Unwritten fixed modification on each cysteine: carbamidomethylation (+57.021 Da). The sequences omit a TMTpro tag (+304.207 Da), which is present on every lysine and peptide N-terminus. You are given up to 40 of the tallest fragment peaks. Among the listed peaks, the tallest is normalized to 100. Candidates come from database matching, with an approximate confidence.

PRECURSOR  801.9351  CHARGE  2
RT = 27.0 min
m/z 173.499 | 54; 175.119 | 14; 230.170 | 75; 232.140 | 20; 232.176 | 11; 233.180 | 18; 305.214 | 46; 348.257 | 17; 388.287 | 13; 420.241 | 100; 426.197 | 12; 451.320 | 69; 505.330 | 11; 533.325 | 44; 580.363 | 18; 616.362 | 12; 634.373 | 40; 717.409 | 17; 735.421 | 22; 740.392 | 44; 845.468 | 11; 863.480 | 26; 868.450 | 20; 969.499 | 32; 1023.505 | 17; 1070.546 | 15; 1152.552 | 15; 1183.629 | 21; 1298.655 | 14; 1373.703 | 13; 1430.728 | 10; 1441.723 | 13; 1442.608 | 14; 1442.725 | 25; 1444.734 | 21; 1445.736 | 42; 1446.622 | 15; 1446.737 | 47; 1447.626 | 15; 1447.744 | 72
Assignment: DLTTQCEK
Certainty: 0.99
Modified residues: only the fixed ones
Chemical formula: C55[13C]14H117N13[15N]4O23S
Calculated mass: 1601.8580 Da
Error: -1.5 ppm
Intensity explained: 52%
Bond coverage: 7 of 7
Organism: Rattus norvegicus
Order not fixed by the main ion series: none
Fragment matches:
305.214: cleaved tag
420.241: b1
451.320: y1
505.330: a2
533.325: b2
580.363: y2
616.362: b3-H2O
634.373: b3
717.409: b4-H2O
735.421: b4
740.392: y3
845.468: b5-H2O
863.480: b5
868.450: y4
969.499: y5
1023.505: b6
1070.546: y6
1152.552: b7
1183.629: y7

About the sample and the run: The sample was sourced from Rattus norvegicus. Sample conditions: material: whole brain. Proteolysis was carried out with trypsin. Setup: Orbitrap Fusion, HCD.